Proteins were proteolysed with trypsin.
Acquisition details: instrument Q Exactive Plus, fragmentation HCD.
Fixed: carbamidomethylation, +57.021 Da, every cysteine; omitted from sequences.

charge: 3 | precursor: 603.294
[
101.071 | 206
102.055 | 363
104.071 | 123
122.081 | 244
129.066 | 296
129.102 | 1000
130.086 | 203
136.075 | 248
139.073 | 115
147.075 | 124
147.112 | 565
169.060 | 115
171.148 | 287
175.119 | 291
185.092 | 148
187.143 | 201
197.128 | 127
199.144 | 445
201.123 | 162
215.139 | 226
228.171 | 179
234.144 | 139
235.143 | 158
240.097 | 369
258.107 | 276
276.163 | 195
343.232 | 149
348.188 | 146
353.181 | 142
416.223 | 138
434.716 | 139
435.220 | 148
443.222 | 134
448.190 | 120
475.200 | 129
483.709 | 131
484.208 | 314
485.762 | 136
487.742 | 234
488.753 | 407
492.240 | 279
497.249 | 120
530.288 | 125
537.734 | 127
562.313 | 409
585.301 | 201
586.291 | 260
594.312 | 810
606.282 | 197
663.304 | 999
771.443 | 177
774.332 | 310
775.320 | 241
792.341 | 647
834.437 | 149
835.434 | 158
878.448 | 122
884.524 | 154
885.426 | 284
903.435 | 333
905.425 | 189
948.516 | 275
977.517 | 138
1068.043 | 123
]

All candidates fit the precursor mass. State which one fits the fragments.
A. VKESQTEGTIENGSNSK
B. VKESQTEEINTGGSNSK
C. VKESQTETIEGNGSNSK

Answer: C (VKESQTETIEGNGSNSK). How many b and y ions match? 7 for A, 6 for B and 11 for C.

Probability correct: 0.99
Ions assigned: imm. Q at 101.07, imm. E at 102.06, y1-H2O+ at 129.10, y1-NH3+ at 130.09, y1+ at 147.11, b2+ at 228.17, y2+ at 234.14, y3+ at 348.19, y4+ at 435.22, b8-H2O++ at 443.22, y5+ at 492.24, y6+ at 606.28, y7+ at 663.30, y8-H2O+ at 774.33, y8-NH3+ at 775.32, y8+ at 792.34, b8-H2O+ at 885.43, b8+ at 903.44, y9+ at 905.43